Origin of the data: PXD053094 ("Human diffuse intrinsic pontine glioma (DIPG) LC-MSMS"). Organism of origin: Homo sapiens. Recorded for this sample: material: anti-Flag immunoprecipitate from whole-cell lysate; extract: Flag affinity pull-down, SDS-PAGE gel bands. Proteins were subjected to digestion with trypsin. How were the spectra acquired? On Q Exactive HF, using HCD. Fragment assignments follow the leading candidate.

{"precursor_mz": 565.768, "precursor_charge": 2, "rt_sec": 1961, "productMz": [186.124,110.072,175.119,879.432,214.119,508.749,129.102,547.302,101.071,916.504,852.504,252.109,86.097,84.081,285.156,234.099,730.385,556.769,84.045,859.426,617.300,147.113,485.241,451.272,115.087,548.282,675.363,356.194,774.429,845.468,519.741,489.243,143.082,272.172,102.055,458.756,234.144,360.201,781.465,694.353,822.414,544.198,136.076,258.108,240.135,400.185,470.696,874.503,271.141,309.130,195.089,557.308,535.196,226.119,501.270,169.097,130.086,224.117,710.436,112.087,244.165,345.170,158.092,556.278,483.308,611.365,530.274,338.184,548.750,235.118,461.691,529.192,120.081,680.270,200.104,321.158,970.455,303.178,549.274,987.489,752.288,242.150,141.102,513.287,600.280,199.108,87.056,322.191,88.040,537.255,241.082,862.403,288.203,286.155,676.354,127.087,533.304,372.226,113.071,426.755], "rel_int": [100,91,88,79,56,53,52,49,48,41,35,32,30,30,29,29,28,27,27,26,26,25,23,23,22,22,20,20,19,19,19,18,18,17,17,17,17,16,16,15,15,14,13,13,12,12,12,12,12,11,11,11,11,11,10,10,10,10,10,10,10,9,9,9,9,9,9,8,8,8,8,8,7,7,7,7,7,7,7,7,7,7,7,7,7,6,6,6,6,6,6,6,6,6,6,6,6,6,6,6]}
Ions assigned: 84.05 = Q-NH3 immonium, 86.10 = L/I immonium, 87.06 = a(2), 88.04 = D immonium, 101.07 = Q immonium, 110.07 = H immonium, 112.09 = R-NH3 immonium, 136.08 = Y immonium, 158.09 = y(1)-NH3, 175.12 = y(1), 224.12 = a(3), 234.10 = b(3)-H2O, 252.11 = b(3), 309.13 = b(4), 321.16 = y(2)-NH3, 338.18 = y(2), 451.27 = y(3), 508.75 = y(8)^2, 537.26 = y(9)^2, 548.28 = y(4)-H2O, 549.27 = y(4)-NH3, 556.77 = precursor-H2O^2, 676.35 = y(5)-H2O, 680.27 = b(7), 694.35 = y(5), 822.41 = y(6), 862.40 = y(7)-NH3, 879.43 = y(7)
Top candidate: GGHGQQDLYR
ID confidence: almost certain, 99%
Modifications: none | Organism: Homo sapiens | Measured neutral mass: 1129.521 Da | Order taken from the database: Q6-D7